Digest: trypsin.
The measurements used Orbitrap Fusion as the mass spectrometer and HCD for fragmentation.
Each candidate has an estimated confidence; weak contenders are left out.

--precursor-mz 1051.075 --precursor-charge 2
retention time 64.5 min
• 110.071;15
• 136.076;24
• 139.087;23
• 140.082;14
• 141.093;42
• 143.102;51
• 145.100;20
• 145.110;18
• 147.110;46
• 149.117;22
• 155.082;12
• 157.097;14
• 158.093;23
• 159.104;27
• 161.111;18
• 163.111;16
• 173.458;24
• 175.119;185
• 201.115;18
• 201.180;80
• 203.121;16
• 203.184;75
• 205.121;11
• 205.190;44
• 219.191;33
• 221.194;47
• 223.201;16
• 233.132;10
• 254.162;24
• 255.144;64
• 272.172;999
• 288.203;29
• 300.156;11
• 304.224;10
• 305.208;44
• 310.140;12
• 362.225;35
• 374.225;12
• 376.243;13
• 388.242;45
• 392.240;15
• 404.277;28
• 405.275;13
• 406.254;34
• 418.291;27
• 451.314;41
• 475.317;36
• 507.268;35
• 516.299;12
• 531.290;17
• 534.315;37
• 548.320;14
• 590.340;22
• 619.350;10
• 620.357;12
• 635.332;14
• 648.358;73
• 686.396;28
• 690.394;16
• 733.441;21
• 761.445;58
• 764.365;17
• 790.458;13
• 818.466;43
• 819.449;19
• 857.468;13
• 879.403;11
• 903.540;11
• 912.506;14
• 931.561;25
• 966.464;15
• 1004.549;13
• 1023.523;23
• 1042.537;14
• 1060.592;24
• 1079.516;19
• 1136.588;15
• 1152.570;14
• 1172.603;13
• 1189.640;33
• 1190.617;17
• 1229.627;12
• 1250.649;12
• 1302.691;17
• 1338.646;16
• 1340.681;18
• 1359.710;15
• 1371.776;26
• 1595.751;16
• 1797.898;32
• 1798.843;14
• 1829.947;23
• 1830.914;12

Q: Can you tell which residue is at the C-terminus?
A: That is arginine (R).

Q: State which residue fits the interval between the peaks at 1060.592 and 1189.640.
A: gap=129.048; residue=glutamate (E); residue mass=129.043

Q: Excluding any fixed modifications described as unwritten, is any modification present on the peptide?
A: Yes, record an iTRAQ 8-plex tag on the N-terminus.

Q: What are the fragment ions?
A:
  272.172 y(2)
  175.119 y(1)
  648.358 b(3)
  255.144 y(2)-NH3
  761.445 b(4)
  818.466 b(5)
  534.315 b(2)
  406.254 b(1)
  1189.640 b(8)
  931.561 b(6)
  1060.592 b(7)
  254.162 y(2)-H2O
  1829.947 b(14)
  158.093 y(1)-NH3
  1340.681 y(12)
  912.506 y(8)
  1152.570 y(10)-H2O
  1172.603 b(8)-NH3
  620.357 a(3)
  516.299 b(2)-H2O
  300.156 int. GLE

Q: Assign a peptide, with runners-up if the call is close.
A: [+304.2054]-TQNLGLEELGIELDPR (confidence 99%)

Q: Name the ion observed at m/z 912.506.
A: That's y(8) at m/z 912.506, in other words the last 8 residues (LGIELDPR), charge 1+.

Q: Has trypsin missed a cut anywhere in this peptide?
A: No, none.

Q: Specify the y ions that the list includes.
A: y1, y2, y8 and y12.

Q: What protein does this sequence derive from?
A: Dihydrolipoyl dehydrogenase, mitochondrial (DLD, P09623), residues 319 to 334; the same sequence is also encoded elsewhere (other genes: 5).